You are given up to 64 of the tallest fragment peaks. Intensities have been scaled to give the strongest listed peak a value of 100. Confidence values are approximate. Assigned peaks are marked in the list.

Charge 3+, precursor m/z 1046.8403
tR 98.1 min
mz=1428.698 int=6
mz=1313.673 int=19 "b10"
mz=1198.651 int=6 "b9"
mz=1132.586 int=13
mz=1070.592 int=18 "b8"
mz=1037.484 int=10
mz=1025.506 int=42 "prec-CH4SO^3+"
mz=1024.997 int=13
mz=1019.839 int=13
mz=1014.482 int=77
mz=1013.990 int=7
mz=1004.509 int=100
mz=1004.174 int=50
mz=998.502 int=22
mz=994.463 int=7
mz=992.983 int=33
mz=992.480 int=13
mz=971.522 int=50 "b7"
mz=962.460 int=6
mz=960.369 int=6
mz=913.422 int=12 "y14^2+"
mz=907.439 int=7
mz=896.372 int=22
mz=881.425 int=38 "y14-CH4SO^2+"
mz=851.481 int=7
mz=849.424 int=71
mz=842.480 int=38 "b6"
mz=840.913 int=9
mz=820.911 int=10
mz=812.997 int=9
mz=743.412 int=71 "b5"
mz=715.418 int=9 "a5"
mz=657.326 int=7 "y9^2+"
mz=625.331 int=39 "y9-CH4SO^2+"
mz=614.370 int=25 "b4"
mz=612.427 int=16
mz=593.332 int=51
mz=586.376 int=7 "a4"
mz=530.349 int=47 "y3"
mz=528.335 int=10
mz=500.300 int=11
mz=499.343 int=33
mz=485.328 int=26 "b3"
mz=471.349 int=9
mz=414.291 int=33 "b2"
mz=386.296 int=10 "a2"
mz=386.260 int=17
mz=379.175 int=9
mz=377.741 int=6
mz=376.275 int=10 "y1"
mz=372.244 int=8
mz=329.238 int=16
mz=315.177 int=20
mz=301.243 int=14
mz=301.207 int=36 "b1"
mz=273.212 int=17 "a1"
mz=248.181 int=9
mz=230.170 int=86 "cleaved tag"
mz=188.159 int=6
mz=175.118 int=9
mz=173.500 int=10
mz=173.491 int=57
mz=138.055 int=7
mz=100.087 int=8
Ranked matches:
- [+229.1629]-ALAEEVEVQDGPNEDGEM[+15.9949]FM[+15.9949]RPGK[+229.1629] (secure)
Modified residues: a TMT 6/10/11-plex tag on the N-terminus, oxidation on M18, oxidation on M20 and a TMT 6/10/11-plex tag on K24
Theoretical neutral mass: 3137.5051 Da
Error: -1.9 ppm
Explained intensity: 44%
Bonds covered: 13 of 23
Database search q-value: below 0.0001
Order not fixed by the main ion series: G11-D15, G16-R21, P22-G23

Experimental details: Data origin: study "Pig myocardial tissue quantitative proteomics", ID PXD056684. Origin (species): Sus scrofa domesticus. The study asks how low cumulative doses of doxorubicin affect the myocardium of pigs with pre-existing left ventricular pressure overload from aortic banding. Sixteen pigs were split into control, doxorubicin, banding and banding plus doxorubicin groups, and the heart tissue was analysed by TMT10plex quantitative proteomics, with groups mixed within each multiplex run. Sample details: strain: Large White; material: myocardial tissue. Digestion was done with trypsin. Instrument = Orbitrap Fusion; fragmentation = HCD.